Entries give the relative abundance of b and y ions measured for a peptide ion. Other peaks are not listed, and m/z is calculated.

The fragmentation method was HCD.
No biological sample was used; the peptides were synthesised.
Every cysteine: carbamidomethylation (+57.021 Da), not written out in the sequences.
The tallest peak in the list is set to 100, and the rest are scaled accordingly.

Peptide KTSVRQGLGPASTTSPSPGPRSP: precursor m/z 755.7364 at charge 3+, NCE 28
794.416 = 100% [y8] | 881.448 = 44% [y9] | 736.397 = 40% [b15^2] | 610.331 = 38% [y6] | 1069.053 = 38% [y22^2] | 982.495 = 31% [y10] | 692.881 = 28% [b14^2] | 548.317 = 27% [b11^2] | 1018.530 = 23% [y21^2] | 397.711 = 21% [y8^2]
642.357 = 20% [b13^2] | 591.833 = 20% [b12^2] | 305.669 = 17% [y6^2] | 1083.543 = 14% [y11] | 697.363 = 14% [y7] | 828.439 = 13% [b17^2] | 1170.575 = 13% [y12] | 927.537 = 10% [b9] | 669.836 = 9% [y14^2] | 441.227 = 8% [y9^2]
870.516 = 8% [b8] | 512.799 = 7% [b10^2] | 1095.627 = 6% [b11] | 456.257 = 6% [y4] | 925.479 = 6% [y19^2] | 464.272 = 5% [b9^2] | 230.150 = 4% [b2] | 435.761 = 3% [b8^2] | 1283.707 = 3% [b13] | 116.071 = 3% [y1]
784.923 = 3% [b16^2] | 1241.612 = 2% [y13] | 491.751 = 2% [y10^2] | 572.352 = 2% [b5]

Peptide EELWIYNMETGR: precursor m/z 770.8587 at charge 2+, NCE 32
870.377 = 100% [y7] | 983.461 = 70% [y8] | 259.092 = 53% [b2] | 1169.541 = 38% [y9] | 372.177 = 28% [b3] | 707.314 = 27% [y6] | 558.256 = 12% [b4] | 333.188 = 11% [y3] | 354.161 = 11% [y6^2] | 593.271 = 9% [y5]
1282.625 = 8% [y10] | 462.231 = 7% [y4] | 175.119 = 5% [y1] | 232.140 = 4% [y2] | 671.340 = 3% [b5] | 585.274 = 1% [y9^2]

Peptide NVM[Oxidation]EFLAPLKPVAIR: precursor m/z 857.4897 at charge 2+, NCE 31
893.593 = 100% [y8] | 964.630 = 60% [y9] | 1077.714 = 31% [y10] | 555.361 = 22% [y5] | 1224.783 = 22% [y11] | 637.265 = 15% [b5] | 361.154 = 14% [b3] | 490.197 = 13% [b4] | 1353.825 = 10% [y12] | 175.119 = 10% [y1]
750.934 = 9% [y13^2] | 214.119 = 8% [b2] | 683.456 = 7% [y6] | 750.349 = 7% [b6] | 1256.671 = 6% [b11] | 821.386 = 6% [b7] | 612.895 = 5% [y11^2] | 800.468 = 5% [y14^2] | 796.540 = 4% [y7] | 1355.739 = 3% [b12]

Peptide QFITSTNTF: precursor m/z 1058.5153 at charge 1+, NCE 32
276.134 = 100% [b2] | 389.218 = 78% [b3] | 490.266 = 22% [b4] | 267.134 = 11% [y2] | 670.304 = 8% [y6] | 381.177 = 6% [y3] | 482.225 = 5% [y4] | 577.298 = 4% [b5] | 893.436 = 3% [b8] | 678.346 = 3% [b6]
569.257 = 2% [y5] | 166.086 = 2% [y1]

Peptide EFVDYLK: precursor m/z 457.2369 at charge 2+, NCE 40
147.113 = 100% [y1] | 260.197 = 84% [y2] | 538.287 = 68% [y4] | 423.260 = 47% [y3] | 637.356 = 31% [y5] | 277.118 = 5% [b2] | 784.424 = 3% [y6]

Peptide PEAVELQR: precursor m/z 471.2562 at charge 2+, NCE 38
715.410 = 100% [y6] | 844.452 = 77% [y7] | 227.103 = 63% [b2] | 175.119 = 58% [y1] | 545.304 = 30% [y4] | 644.373 = 28% [y5] | 298.140 = 27% [b3] | 416.262 = 24% [y3] | 303.178 = 8% [y2] | 526.251 = 3% [b5]

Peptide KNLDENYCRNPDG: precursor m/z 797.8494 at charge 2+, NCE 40
1124.443 = 100% [y9] | 288.119 = 76% [y3] | 995.400 = 73% [y8] | 1239.469 = 63% [y10] | 881.357 = 57% [y7] | 718.294 = 52% [y6] | 243.145 = 48% [b2] | 558.263 = 44% [y5] | 1352.554 = 39% [y11] | 1466.596 = 28% [y12]
356.229 = 25% [b3] | 471.256 = 23% [b4] | 402.162 = 12% [y4] | 1037.436 = 11% [b8] | 654.294 = 8% [b10^2] | 1307.580 = 7% [b10] | 597.272 = 7% [b9^2] | 600.299 = 6% [b5] | 714.342 = 5% [b6]

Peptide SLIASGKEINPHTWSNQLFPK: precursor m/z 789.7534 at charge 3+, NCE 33
244.166 = 100% [y2] | 201.123 = 93% [b2] | 147.113 = 29% [y1] | 314.207 = 28% [b3] | 746.420 = 26% [y6] | 391.234 = 22% [y3] | 1027.526 = 17% [y18^2] | 1354.690 = 15% [y11] | 1120.579 = 14% [y9] | 1062.547 = 14% [b19^2]
1019.531 = 12% [y8] | 629.322 = 12% [y10^2] | 677.849 = 10% [y11^2] | 992.008 = 10% [y17^2] | 989.013 = 9% [b18^2] | 932.471 = 9% [b17^2] | 1084.068 = 8% [y19^2] | 1013.563 = 8% [b10] | 833.452 = 7% [y7] | 385.245 = 7% [b4]
674.865 = 6% [b13^2] | 504.318 = 5% [y4] | 624.341 = 4% [b12^2]